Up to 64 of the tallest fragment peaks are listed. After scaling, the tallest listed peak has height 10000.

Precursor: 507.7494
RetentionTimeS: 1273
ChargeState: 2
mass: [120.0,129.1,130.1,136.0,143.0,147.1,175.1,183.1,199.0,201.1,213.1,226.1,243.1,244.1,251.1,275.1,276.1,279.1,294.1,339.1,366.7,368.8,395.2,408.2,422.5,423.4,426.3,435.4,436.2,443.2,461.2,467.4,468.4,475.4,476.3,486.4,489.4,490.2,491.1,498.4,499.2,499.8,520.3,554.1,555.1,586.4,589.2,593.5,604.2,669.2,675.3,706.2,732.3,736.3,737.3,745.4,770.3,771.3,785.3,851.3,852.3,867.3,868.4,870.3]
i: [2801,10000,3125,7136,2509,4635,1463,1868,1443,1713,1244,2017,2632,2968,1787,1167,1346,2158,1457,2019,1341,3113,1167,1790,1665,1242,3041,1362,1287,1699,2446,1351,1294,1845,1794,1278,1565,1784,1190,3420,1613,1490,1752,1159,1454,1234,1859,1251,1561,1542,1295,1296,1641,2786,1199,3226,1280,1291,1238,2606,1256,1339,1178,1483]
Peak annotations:
imm. F 120.0
y1-H2O 129.1
y1 147.1
y2-H2O 243.1
y2-NH3 244.1
a2 251.1
b2 279.1
y6^2+ 368.8
b3-H2O 408.2
y7^2+ or b3 426.3
y4-H2O 443.2
y4 461.2
prec-H2O^2+ 498.4
y5 589.2
y6 or b6-H2O 736.3
y7 851.3
y7 13C 852.3
Hits:
  YDFKEANK 95%
Modified residues: none | Mass error: +2.4 ppm | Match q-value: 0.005 | Protein's organism: Exaiptasia diaphana

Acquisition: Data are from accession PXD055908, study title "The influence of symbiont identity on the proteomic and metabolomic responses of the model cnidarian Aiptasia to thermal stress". This one is from Exaiptasia diaphana. Recorded for this sample: material: host tissue fraction (symbionts removed). Digestion of the proteins employed trypsin. The instrument in this experiment was Orbitrap Fusion Lumos; ions were fragmented by HCD. MS2 resolution: low (0.5 m/z tolerance).